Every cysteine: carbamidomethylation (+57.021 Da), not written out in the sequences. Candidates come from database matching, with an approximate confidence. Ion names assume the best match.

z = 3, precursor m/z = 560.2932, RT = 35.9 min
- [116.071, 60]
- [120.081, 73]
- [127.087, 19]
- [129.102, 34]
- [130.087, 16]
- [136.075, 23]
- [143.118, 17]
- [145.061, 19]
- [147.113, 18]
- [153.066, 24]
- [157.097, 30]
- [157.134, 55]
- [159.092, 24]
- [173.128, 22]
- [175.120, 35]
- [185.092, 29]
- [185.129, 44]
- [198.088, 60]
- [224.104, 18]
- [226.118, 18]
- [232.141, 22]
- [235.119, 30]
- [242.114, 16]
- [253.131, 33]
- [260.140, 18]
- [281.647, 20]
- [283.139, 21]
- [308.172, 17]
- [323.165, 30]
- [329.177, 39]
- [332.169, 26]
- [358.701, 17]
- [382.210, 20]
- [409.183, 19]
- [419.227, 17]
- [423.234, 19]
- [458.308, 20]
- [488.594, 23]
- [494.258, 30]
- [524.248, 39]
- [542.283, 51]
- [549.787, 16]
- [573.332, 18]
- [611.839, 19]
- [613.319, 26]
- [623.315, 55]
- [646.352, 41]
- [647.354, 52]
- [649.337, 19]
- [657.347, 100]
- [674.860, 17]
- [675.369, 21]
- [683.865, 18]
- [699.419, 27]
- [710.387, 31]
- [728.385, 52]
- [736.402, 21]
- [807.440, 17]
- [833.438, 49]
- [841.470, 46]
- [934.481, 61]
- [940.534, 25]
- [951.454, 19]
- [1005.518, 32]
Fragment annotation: [(116.071, "y1"), (253.131, "y2"), (423.234, "y4"), (657.347, "y6"), (329.177, "y6^2"), (728.385, "y7"), (841.470, "y8"), (940.534, "y9"), (611.839, "y13^2"), (683.865, "y15^2"), (488.594, "y16^3"), (145.061, "b2"), (235.119, "y2-H2O"), (674.860, "y15-H2O^2"), (198.088, "b3-H2O"), (224.104, "int PSG-H2O"), (242.114, "int PSG"), (283.139, "int PGGA"), (308.172, "int HGL"), (382.210, "int PGGAV"), (542.283, "int PHGLH")]
Candidates: {"GSAPSGPGGAVLAPHGLHP": "very high"}
Chemical formula: C74H115N23O22
Share of listed intensity explained: 36%
Backbone bonds with an ion: 11 of 18
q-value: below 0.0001
Protein match: Integral membrane protein (FRAAL6563, Q0RBJ8)
Residues: 152-170
Taxon: Frankia alni
Precursor neutral mass: 1677.858 Da

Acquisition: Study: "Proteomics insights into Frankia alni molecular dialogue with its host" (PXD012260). Origin (species): Frankia alni ACN14a. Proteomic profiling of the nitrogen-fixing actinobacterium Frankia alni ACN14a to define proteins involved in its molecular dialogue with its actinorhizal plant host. Recorded for this sample: strain: ACN14a. Peptides were produced with trypsin as the protease. Acquisition instrument: Q Exactive.